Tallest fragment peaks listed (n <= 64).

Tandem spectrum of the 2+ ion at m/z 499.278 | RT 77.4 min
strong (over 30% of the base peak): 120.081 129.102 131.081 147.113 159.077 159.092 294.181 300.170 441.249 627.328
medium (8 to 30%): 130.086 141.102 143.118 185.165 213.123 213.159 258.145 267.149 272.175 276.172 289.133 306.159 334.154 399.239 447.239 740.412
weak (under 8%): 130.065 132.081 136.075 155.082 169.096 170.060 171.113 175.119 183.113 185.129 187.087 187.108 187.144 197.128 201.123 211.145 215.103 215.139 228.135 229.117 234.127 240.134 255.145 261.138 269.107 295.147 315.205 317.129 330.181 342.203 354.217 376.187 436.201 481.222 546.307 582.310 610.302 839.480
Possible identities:
#1 SAVIWFFK (confidence 99%)
Formula: C52H72N10O10 | Monoisotopic mass: 996.5433 Da | Bond coverage: 6 of 7 | Source protein: Transcription elongation factor GreA (greA, Q73J81) | Stretches of unproven order: S1-A2
Explained peaks:
* 120.08 = imm. F
* 129.10 = y1-H2O
* 130.09 = y1-NH3
* 131.08 = a2
* 143.12 = internal AV-CO
* 147.11 = y1
* 159.08 = b2
* 159.09 = imm. W
* 171.11 = internal AV
* 185.17 = internal VI-CO
* 213.16 = internal VI
* 240.13 = b3-H2O
* 258.15 = b3
* 272.18 = internal IW-CO
* 276.17 = y2-H2O
* 294.18 = y2
* 300.17 = internal IW
* 306.16 = internal WF-CO
* 334.15 = internal WF
* 399.24 = internal VIW
* 441.25 = y3
* 447.24 = internal IWF
* 481.22 = internal WFF
* 546.31 = internal VIWF
* 610.30 = y4-NH3
* 627.33 = y4
* 740.41 = y5
* 839.48 = y6

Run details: Derived from Treponema denticola ATCC 35405. SDS-PAGE for 6 min, in-gel trypsin digestion, Orbitrap (Q Exactive) LC-MS/MS, label-free quantification with MaxQuant. Sample details: strain: ATCC 35405. Protease used: trypsin. Instrument of acquisition: Q Exactive.